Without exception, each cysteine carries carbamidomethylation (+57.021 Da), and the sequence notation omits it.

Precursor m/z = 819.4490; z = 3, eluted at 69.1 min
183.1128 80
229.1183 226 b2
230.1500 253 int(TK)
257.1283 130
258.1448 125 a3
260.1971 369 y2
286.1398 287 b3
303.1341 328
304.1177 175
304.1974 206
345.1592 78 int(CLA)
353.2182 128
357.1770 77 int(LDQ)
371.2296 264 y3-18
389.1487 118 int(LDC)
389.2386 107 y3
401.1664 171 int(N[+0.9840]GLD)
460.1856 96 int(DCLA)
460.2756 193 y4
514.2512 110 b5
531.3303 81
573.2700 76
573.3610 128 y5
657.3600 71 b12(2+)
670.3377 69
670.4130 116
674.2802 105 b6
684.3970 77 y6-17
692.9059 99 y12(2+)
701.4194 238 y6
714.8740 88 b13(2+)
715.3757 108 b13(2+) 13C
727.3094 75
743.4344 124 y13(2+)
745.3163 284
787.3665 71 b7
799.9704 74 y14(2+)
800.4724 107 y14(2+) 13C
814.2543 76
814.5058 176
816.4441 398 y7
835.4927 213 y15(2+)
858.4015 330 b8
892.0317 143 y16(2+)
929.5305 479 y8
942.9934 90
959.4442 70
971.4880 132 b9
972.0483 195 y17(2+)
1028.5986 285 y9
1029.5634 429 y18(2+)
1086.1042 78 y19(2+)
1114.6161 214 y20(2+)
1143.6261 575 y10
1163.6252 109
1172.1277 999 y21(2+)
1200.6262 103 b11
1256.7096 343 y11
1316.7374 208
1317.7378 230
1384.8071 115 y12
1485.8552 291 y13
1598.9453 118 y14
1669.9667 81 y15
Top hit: IN[+0.9840]GLDCLAITKLDVLDQLAEIK, firm
Modifications: deamidation on N2 | Mass error: +0.3 ppm | Explained intensity: 77% | Bond coverage: 20 of 21 | Protein match: Adenylosuccinate synthetase (purA, P73290) | Position in protein: 321-342 | Protein's organism: Synechocystis sp. | Order taken from the database: I21-K22

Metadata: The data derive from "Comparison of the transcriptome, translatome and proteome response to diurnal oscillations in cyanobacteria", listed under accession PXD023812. The sample is from Synechocystis sp. PCC 6803 substr. GT-I. Sample conditions: strain: PCC 6803 substrain GT-I; material: cells; medium: BG-11; setting: turbidostat photobioreactor, artificial day-night light regime, 7% CO2. The protease used was trypsin. Which instrument and fragmentation? Q Exactive HF and HCD.